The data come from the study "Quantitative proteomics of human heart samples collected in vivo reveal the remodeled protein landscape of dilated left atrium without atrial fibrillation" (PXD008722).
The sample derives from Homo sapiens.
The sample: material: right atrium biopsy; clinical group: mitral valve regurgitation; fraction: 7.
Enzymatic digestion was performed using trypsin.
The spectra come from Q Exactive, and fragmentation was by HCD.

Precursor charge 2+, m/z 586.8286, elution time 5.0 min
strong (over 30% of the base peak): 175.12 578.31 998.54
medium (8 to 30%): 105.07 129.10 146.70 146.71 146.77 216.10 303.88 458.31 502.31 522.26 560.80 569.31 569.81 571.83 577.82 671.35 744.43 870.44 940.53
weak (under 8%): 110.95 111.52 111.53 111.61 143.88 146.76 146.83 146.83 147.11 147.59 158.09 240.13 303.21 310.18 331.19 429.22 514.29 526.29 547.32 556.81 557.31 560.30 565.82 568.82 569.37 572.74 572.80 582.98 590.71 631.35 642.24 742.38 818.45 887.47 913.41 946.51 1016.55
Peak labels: 175.12 y1 +R | 303.21 y2 +K | 502.31 y4 +AQ | 631.35 y5 +E | 744.43 y6 +L | 216.10 b2 +SQ | 429.22 b4 +GR | 671.35 b6 +LE | 742.38 b7 +A | 870.44 b8 +Q | 998.54 b9 +K | 158.09 y1-NH3 | 940.53 y8-NH3 | 577.82 p-H2O²⁺ | 578.31 p-NH3²⁺
Plausible peptides:
* SQGRLEAQKR [near certain, 99%]
Mods: none | Theoretical neutral mass: 1171.6422 Da | Matched intensity: 58% | Taxon: Homo sapiens | Neutral mass: 1171.643 Da | Order not fixed by the main ion series: S1-Q2, G3-R4